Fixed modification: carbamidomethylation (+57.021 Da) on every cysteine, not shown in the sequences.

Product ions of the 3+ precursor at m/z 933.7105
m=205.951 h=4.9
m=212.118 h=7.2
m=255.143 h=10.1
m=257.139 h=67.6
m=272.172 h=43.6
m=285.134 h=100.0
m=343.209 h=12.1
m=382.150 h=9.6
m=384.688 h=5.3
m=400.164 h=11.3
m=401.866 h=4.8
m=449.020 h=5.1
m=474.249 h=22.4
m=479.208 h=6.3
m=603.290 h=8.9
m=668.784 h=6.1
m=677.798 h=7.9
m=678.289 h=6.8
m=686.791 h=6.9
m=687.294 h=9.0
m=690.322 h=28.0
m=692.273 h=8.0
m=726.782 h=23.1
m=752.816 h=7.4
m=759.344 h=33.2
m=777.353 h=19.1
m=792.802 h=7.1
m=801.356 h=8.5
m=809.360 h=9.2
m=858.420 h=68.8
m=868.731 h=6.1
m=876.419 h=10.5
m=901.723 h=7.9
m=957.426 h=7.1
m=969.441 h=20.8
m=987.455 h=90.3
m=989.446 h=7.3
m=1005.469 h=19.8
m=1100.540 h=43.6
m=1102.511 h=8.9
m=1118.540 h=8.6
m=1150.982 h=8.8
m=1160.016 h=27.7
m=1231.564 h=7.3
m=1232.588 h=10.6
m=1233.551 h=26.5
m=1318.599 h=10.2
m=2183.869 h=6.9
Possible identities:
1. HFDSTGRSS[Phospho]AEGAS[Phospho]MIEVSSEMAPR (doubtful)
2. HFDSTGRSS[Phospho]AEGASMIEVS[Phospho]SEMAPR (doubtful)
3. HFDSTGRS[Phospho]SAEGAS[Phospho]MIEVSSEMAPR (doubtful)
4. HFDSTGRS[Phospho]SAEGASMIEVS[Phospho]SEMAPR (doubtful)
Same sequence; the site is what is uncertain.
Measured neutral mass: 2798.110 Da
Fragment annotation (top candidate): 255.143 -> y2-NH3+, 257.139 -> a2+, 272.172 -> y2+, 285.134 -> b2+, 343.209 -> y3+, 382.150 -> b3-H2O+, 400.164 -> b3+, 474.249 -> y4+, 479.208 -> b9-H3PO4++, 603.290 -> y5+, 690.322 -> y6+, 692.273 -> b13++, 726.782 -> b14-H3PO4++, 759.344 -> y7-H2O+, 777.353 -> y7+, 801.356 -> b7+, 858.420 -> y8-H2O+, 876.419 -> y8+, 957.426 -> b9-H3PO4+, 987.455 -> y9-H2O+, 1005.469 -> y9+, 1100.540 -> y10-H2O+, 1118.540 -> y10+, 1231.564 -> y11-H2O+, 1232.588 -> y11-NH3+, 1318.599 -> y12-H3PO4+

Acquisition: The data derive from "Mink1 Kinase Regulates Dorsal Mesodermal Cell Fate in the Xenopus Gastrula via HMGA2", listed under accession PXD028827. Sample organism: Xenopus tropicalis. Sample details: material: whole embryo lysate, soluble fraction; genotype: mink1 crispant; treatment: Cas9 with mink1 sgRNA injection; time: stage 11.5. Mass spectrometer used: LTQ Orbitrap Elite.